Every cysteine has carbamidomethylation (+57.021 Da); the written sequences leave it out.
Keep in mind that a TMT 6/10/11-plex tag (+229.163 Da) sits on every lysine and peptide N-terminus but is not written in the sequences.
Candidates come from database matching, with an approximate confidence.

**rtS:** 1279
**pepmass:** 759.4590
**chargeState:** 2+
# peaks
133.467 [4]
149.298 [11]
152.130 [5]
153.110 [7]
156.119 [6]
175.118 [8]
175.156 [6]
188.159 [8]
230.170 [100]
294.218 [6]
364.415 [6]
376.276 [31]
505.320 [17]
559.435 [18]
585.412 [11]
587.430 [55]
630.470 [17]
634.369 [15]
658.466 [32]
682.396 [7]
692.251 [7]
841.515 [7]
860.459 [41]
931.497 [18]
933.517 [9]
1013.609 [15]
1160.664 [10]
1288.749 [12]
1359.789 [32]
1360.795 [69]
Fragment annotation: 230.170 (intact tag) | 376.276 (y1) | 505.320 (y2) | 559.435 (a1) | 587.430 (b1) | 630.470 (a2) | 634.369 (y3) | 658.466 (b2) | 860.459 (y5) | 931.497 (y6) | 1013.609 (b5)
Candidate: KAPEEEK
Est. probability: 98%
Modified residues: only the fixed ones; Formula: C59[13C]12H119N12[15N]3O20; Calculated mass: 1516.9069 Da; Error: -2.3 ppm; Order not shown by the fragments: P3-E4

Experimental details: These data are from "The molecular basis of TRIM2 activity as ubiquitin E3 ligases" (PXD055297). Species in the dataset: Homo sapiens and Mus musculus. Conditions of this sample: method: TMT isobaric labelling, high pH reversed-phase fractionation, nanoLC-MS/MS DDA; fraction: fraction 10. Digestion of the proteins employed trypsin. Fragmentation technique: HCD.